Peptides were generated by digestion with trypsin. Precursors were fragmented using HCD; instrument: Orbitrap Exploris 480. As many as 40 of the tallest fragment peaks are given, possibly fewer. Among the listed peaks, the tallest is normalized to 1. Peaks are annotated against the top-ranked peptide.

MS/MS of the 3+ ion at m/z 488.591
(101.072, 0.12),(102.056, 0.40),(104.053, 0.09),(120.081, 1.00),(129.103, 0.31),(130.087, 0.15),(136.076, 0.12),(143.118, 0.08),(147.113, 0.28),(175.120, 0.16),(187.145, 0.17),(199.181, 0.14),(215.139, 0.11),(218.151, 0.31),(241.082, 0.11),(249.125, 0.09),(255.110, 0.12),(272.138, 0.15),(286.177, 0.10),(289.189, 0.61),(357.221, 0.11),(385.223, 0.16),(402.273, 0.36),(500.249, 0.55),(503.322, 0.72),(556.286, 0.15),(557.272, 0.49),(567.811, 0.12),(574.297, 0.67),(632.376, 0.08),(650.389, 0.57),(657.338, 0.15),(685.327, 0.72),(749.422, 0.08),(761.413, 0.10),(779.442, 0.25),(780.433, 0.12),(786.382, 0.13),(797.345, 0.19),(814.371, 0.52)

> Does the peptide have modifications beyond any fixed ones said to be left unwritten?
No, none to report.

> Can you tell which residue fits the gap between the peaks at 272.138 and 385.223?
Observed 113.085, residue mass 113.084, matched to leucine or isoleucine (L/I).

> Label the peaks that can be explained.
101.072: immonium Q; 102.056: immonium E; 120.081: immonium F; 129.103: y1-H2O; 130.087: y1-NH3; 147.113: y1; 187.145: int TI-CO; 215.139: int TI; 218.151: y2; 249.125: int FT; 255.110: b2-NH3; 272.138: b2; 286.177: int TIA; 289.189: y3; 357.221: a3; 385.223: b3; 402.273: y4; 500.249: b4; 503.322: y5; 557.272: b5; 632.376: y6-H2O; 650.389: y6; 657.338: a6; 685.327: b6; 761.413: y7-H2O; 779.442: y7; 786.382: a7; 797.345: b7-NH3; 814.371: b7

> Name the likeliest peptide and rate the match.
DRLDGQEFTIAAK
Confidence in the match: 99%